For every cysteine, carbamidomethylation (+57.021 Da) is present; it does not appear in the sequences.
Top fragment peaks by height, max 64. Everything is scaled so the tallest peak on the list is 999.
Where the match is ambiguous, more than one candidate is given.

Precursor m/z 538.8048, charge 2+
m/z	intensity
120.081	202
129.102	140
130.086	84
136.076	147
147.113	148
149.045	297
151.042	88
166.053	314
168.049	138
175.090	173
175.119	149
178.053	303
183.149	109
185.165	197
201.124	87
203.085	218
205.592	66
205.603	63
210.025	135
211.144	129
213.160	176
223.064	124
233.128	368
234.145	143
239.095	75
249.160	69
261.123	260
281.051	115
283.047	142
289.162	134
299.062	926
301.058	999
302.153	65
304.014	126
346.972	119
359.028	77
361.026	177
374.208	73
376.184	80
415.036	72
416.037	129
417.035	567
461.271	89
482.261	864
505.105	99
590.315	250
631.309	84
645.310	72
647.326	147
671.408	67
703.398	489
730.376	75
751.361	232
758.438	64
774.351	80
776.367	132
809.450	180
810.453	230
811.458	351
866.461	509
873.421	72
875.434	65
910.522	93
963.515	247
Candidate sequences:
1) IPYIEQVSK, 99%
Formula: C50H81N11O15; Theoretical neutral mass: 1075.5914 Da; Matched intensity: 28%; From protein: Developmental pluripotency-associated 5 protein (DPPA5, A6NC42); Residues: 44-52; Taxon: Homo sapiens; Observed mass: 1075.595 Da; Order not shown by the fragments: Q6-V7
What each peak is: 129.102 = y1-H2O, 130.086 = y1-NH3, 136.076 = Y immonium, 147.113 = y1, 183.149 = a2, 211.144 = b2, 234.145 = y2, 374.208 = b3, 461.271 = y4, 482.261 = y8++, 590.315 = y5, 631.309 = PYIEQ internal, 703.398 = y6, 730.376 = PYIEQV internal, 866.461 = y7, 963.515 = y8

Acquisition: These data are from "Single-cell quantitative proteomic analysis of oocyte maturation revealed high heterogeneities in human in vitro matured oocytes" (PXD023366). This one is from Homo sapiens. Sample details: material: oocyte (single cell); time: metaphase II; treatment: in vivo maturation. Proteins were cut into peptides with trypsin. Fragmentation: HCD; instrument: Q Exactive HF.